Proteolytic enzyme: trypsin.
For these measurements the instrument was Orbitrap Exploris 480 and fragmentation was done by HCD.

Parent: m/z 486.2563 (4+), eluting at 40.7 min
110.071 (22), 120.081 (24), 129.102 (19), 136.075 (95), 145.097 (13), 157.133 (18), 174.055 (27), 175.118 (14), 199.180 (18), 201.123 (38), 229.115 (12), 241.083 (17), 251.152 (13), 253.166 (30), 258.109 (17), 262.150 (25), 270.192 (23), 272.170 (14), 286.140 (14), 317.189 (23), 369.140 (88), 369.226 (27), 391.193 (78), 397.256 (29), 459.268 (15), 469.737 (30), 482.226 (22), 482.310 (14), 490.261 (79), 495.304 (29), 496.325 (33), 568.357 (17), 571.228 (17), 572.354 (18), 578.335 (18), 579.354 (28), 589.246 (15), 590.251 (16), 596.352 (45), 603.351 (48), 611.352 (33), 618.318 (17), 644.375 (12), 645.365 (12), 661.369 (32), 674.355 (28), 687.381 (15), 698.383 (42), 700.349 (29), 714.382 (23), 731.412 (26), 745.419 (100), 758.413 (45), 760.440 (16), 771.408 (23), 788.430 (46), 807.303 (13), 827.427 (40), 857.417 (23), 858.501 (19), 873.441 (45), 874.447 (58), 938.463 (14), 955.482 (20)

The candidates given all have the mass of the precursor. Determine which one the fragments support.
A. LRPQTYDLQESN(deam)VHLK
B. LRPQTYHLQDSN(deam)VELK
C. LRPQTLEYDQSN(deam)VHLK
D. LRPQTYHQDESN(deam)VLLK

A
Matched b and y fragment ions: 10 for A, 3 for B, 7 for C and 3 for D.

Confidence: very high, 99%
Ion assignments: 110.071: imm. H, 129.102: y1-H2O, 136.075: imm. Y, 253.166: b2-NH3, 270.192: b2, 397.256: y3, 469.737: y8-NH3++, 495.304: b4, 496.325: y4, 568.357: a5, 578.335: b5-H2O, 596.352: b5, 611.352: y5, 698.383: y6, 827.427: y7, 857.417: b7-NH3, 874.447: b7, 938.463: y8-NH3, 955.482: y8